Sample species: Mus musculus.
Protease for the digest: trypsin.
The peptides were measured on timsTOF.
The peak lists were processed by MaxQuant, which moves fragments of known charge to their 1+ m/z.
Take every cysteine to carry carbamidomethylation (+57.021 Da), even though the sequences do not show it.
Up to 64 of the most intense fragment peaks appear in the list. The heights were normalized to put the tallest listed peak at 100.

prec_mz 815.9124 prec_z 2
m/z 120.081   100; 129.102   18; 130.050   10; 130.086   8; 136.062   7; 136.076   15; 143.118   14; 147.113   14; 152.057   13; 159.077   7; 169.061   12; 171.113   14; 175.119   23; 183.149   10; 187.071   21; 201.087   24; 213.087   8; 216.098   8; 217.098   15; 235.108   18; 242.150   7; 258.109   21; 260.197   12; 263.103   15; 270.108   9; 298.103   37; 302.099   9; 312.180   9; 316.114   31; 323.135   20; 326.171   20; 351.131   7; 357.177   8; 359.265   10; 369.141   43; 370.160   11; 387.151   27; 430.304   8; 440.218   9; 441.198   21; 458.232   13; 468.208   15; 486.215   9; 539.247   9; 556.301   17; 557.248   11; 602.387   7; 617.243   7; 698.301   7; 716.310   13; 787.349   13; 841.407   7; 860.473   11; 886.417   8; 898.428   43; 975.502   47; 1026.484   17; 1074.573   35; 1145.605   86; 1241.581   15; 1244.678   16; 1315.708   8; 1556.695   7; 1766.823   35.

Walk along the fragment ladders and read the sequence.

At charge 2+, a precursor m/z of 815.9124 gives a neutral mass of 1629.810 Da.

y ions, from the C-terminus, starting at water plus a proton (19.018):
y1 147.113: +128.095 = K
y2 260.197: +113.084 = L/I
y3 359.265: +99.068 = V
y4 430.304: +71.039 = A
y6 602.387: +172.083 = a gap that may be A + T (this step gives no order)
y8 860.473: +258.086 = a mass that would fit E + E
y9 975.502: +115.029 = D
y10 1074.573: +99.071 = V
y11 1145.605: +71.032 = A
y12 1244.678: +99.073 = V
y13 1315.708: +71.030 = A
MH+ minus the last y ion: 315.11 = a gap that may be E + W (this step gives no order)

The b series goes from the N-terminus, and its starting value is a proton (1.007):
b ion 187.071: +186.064 = a gap that may be W, or A + D, or E + G (this step gives no order)
b ion 316.114: +129.043 = E
b ion 387.151: +71.037 = A
b ion 486.215: +99.064 = V

Putting the steps together: [186.064 Da]EAVAVD[258.086 Da][172.083 Da]AVLK. This is not a full sequence. Any L could be I.

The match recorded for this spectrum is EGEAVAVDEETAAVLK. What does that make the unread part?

186.064 Da is EG, whose residues add up to 186.064.
258.086 Da is EE, whose residues add up to 258.085.
172.083 Da is TA, whose residues add up to 172.085.
Whole peptide: calculated 1629.810 Da, measured 1629.810.

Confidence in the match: confident
Assignments: 1145.605: y11, 975.502: y9, 369.141: b4-18, 298.103: b3-18, 1074.573: y10, 316.114: b3, 387.151: b4, 201.087: EA internal, 187.071: b2, 258.109: GEA internal, 129.102: y1-18, 1244.678: y12, 468.208: b5-18, 147.113: y1, 171.113: AV internal, 143.118: AV-28 internal, 169.061: b2-18, 260.197: y2, 860.473: y8, 359.265: y3, 486.215: b5, 539.247: b6-18, 130.086: y1-17, 357.177: GEAV internal, 1315.708: y13, 430.304: y4, 602.387: y6, 242.150: AVA internal, 159.077: a2